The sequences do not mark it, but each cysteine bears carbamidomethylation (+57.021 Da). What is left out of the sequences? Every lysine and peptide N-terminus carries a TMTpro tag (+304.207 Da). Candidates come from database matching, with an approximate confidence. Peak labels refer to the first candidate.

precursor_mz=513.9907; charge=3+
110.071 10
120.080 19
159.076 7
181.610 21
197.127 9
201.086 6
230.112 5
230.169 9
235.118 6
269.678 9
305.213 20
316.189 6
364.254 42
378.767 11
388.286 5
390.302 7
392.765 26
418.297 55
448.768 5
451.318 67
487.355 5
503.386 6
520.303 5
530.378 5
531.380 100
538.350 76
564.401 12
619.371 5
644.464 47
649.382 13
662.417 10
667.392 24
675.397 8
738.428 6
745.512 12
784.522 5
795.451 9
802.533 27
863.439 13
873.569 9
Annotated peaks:
  451.318 y1 +K
  538.350 y2 +S
  269.678 y2^2+
  667.392 y3 +E
  738.428 y4 +A
  795.451 y5 +G
  418.297 b1 +L
  531.380 b2 +I
  644.464 b3 +L
  745.512 b4 +T
  802.533 b5 +G
  873.569 b6 +A
  649.382 y3-H2O
  784.522 b5-H2O
  390.302 a1
  503.386 a2
  159.076 TG internal
  201.086 AE internal
  230.112 TGA internal
  305.213 intact tag
Assignment: LILTGAESK, probability 99%
Molecular formula: C57[13C]14H124N12[15N]4O20; Mass error: -1.7 ppm; Bond coverage: 8 of 8; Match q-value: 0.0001; Taxon: Homo sapiens; Precursor neutral mass: 1538.950 Da; Residues the ladder does not order: none

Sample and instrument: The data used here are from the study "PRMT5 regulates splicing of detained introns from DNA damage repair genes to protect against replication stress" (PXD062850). The sample analysed here came from Homo sapiens. Experimental condition: material: Merkel cell carcinoma cells. The proteins had been digested by trypsin. The fragmentation method was HCD, and the measurements were made on Orbitrap Eclipse.